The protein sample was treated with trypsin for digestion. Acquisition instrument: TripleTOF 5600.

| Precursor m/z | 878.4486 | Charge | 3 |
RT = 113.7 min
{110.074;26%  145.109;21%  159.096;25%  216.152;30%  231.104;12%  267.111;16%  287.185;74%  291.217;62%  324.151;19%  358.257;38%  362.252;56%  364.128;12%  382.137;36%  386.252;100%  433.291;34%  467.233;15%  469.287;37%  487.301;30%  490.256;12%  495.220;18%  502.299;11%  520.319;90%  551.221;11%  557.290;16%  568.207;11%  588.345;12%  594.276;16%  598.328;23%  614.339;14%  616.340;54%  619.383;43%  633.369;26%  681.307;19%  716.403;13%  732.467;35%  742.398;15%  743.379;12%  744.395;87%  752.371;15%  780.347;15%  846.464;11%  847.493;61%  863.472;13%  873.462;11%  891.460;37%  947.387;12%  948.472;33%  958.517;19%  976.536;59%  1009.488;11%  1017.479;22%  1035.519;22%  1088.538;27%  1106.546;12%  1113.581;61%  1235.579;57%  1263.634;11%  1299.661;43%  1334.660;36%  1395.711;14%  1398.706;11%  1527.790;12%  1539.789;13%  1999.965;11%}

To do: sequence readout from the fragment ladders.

The precursor's neutral mass is 2632.324 Da, given m/z 878.4486 and charge 3+.

From the C-terminus, the y series, with water plus one proton (19.018) as its origin:
y1 291.217: +272.199 = K(+144.10)
y2 362.252: +71.035 = A
y3 433.291: +71.039 = A
y4 520.319: +87.028 = S
y5 619.383: +99.064 = V
y6 732.467: +113.084 = L/I
y7 847.493: +115.026 = D
y8 976.536: +129.043 = E
y9 1113.581: +137.045 = H
y10 1299.661: +186.080 = W
y12 1527.790: +228.129 = maybe D + L/I, or E + V; order not shown
Step from the last y ion to MH+: 1105.54 = a gap that this step does not resolve

With a proton (1.007) as the starting point, the b ladder from the N-terminus reads:
b2 287.185: +286.178 = maybe A + A, after taking off the terminal +144.10
b3 386.252: +99.067 = V
b4 487.301: +101.049 = T
b5 616.340: +129.039 = E
b6 744.395: +128.055 = Q
b7 891.460: +147.065 = F
b8 948.472: +57.012 = G
b9 1035.519: +87.047 = S
b10 1106.546: +71.027 = A
b11 1235.579: +129.033 = E
b12 1334.660: +99.081 = V

From these steps alone: [286.178]VTEQFGSAEVWHEDLVSAAK(itraq4). Read L as L or I.

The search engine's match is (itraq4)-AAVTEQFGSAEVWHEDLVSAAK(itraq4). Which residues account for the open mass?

286.178: (itraq4)-AA, 286.176 by calculation
Whole peptide: calculated 2632.338 Da, measured 2632.324.

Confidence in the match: 0.99
Peak identities:
b3: 386.252
y4: 520.319
b6: 744.395
b2: 287.185
y1: 291.217
y9: 1113.581
y7: 847.493
y8: 976.536
b11: 1235.579
y2: 362.252
b5: 616.340
y5: 619.383
y10: 1299.661
a3: 358.257
b4-H2O: 469.287
b7: 891.460
b12: 1334.660
y6: 732.467
y3: 433.291
b8: 948.472
b4: 487.301
b10-H2O: 1088.538
imm. H: 110.074
b5-H2O: 598.328
b9: 1035.519
intact tag: 145.109
y8-H2O: 958.517
y9 2+: 557.290
a6: 716.403
a7: 863.472
y12: 1527.790
a5: 588.345
b10: 1106.546
b7-H2O: 873.462
WHED internal: 568.207
y4-H2O: 502.299
y17 2+: 1009.488
y17-H2O: 1999.965